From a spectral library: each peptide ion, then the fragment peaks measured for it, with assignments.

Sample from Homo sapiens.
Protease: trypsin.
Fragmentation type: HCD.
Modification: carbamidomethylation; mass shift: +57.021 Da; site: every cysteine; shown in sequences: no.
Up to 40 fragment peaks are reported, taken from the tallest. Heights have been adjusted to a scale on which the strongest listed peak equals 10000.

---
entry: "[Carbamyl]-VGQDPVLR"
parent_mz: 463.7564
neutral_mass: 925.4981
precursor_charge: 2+
peaks:
  70.066: 1143  # imm(P)
  72.082: 6724  # imm(V)
  84.045: 435  # imm(Q-NH3)
  84.081: 339
  86.061: 446
  86.097: 2410  # imm(L/I)
  101.071: 1248  # imm(Q)
  110.072: 531
  114.055: 416
  115.087: 10000  # a1
  120.081: 625
  129.102: 834
  143.082: 3943  # b1
  147.113: 332
  157.097: 898
  158.092: 347  # y1-NH3
  169.061: 323
  169.134: 321  # int. PV-CO
  174.124: 335
  175.119: 2549  # y1
  183.076: 337
  186.087: 635  # int. GQ
  197.128: 597  # int. PV
  200.102: 675  # b2
  217.130: 369
  242.666: 800  # y4²⁺
  244.092: 387  # int. QD
  244.141: 461
  271.177: 378  # y2-NH3
  284.088: 491
  288.203: 652  # y2
  301.114: 831  # int. GQD
  355.202: 513  # y6-H2O²⁺
  361.026: 630
  467.298: 506  # y4-NH3
  484.324: 9316  # y4
  581.331: 536
  599.350: 1169  # y5
  767.401: 455  # y7-NH3
  784.430: 2737  # y7
Match probability: 0.99

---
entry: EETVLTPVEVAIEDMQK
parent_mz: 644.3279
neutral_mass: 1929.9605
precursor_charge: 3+
peaks:
  102.056: 5020  # a1
  110.072: 2854
  120.081: 7144
  129.103: 4248  # y1-H2O
  130.087: 2764  # y1-NH3
  136.076: 4648
  147.113: 5020  # y1
  157.134: 2583
  159.092: 1945
  169.134: 4028  # int. PV-CO
  173.129: 2133  # int. TV-CO
  175.119: 2832
  197.129: 4138  # int. PV
  201.124: 4412  # int. TV
  215.139: 2686  # int. LT
  229.119: 2042  # int. VE
  231.098: 2498  # a2
  258.145: 2059  # y2-NH3
  259.093: 2144  # b2
  326.172: 5732  # int. PVE
  342.130: 3123  # b3-H2O
  348.657: 2981
  362.654: 5547
  406.212: 2729  # y3
  413.203: 2080
  423.188: 1971
  441.199: 3296  # b4-H2O
  521.239: 4414  # y4
  587.241: 2214
  603.346: 2622
  637.320: 1881
  650.282: 6909  # y5
  655.330: 6265  # b6-H2O
  673.341: 2964  # b6
  724.301: 2744
  763.366: 10000  # y6
  770.873: 2262
  834.403: 9795  # y7
  933.473: 4709  # y8
  1062.515: 4319  # y9
Match probability: 0.99

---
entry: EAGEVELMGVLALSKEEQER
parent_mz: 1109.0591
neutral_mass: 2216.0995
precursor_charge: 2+
peaks:
  159.091: 582
  173.092: 565  # a2
  173.129: 591
  175.119: 2474  # y1
  187.071: 3010  # int. GE
  201.087: 929  # b2
  229.118: 1307  # int. EV
  258.107: 1956  # b3
  286.140: 1661  # int. GEV
  342.202: 559  # int. VEL
  357.174: 978  # int. AGEV
  369.140: 2418  # b4-H2O
  387.149: 1912  # b4
  432.219: 1115  # y3
  468.209: 1656  # b5-H2O
  486.219: 1749  # b5
  561.261: 1542  # y4
  597.253: 1066  # b6-H2O
  615.261: 1904  # b6
  629.282: 620
  690.304: 1292  # y5
  728.345: 1439  # b7
  801.929: 652  # y14²⁺
  818.397: 599  # y6
  905.429: 3662  # y7
  924.438: 1685
  1018.511: 2822  # y8
  1089.552: 5508  # y9
  1100.548: 1956  # p-NH3²⁺
  1202.633: 6191  # y10
  1236.607: 624
  1293.672: 3513
  1301.697: 1449  # y11
  1358.726: 10000  # y12
  1407.649: 618
  1472.752: 535  # y13-NH3
  1489.770: 6035  # y13
  1602.858: 3081  # y14
  1731.887: 2979  # y15
  1830.954: 646  # y16
Match probability: 0.99

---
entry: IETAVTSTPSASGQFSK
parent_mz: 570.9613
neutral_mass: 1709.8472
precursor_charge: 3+
peaks:
  129.103: 831  # y1-H2O
  136.077: 2058
  147.114: 634  # y1
  157.098: 1296  # int. PS-CO
  171.114: 698  # int. AV
  173.094: 1418  # int. TA
  185.093: 1606  # int. PS
  199.182: 2408
  215.141: 3525  # a2
  227.176: 2286
  234.147: 1534  # y2
  243.136: 3752  # b2
  256.130: 1279  # int. PSA
  272.166: 2163
  299.141: 1432
  333.679: 1841
  355.200: 693
  381.216: 802  # y3
  406.740: 950
  407.210: 2576
  454.731: 10000  # y9²⁺
  454.978: 1183
  456.766: 1962
  471.270: 2034
  513.307: 696
  514.291: 1799  # b5
  528.246: 653  # int. PSASGQ
  566.298: 2288  # y5
  567.291: 777
  653.330: 4353  # y6
  666.354: 794
  670.381: 664
  724.368: 4285  # y7
  799.441: 778
  811.401: 5688  # y8
  813.417: 2866
  890.435: 1174
  908.454: 9341  # y9
  911.516: 1324
  912.529: 2583
Match probability: 0.99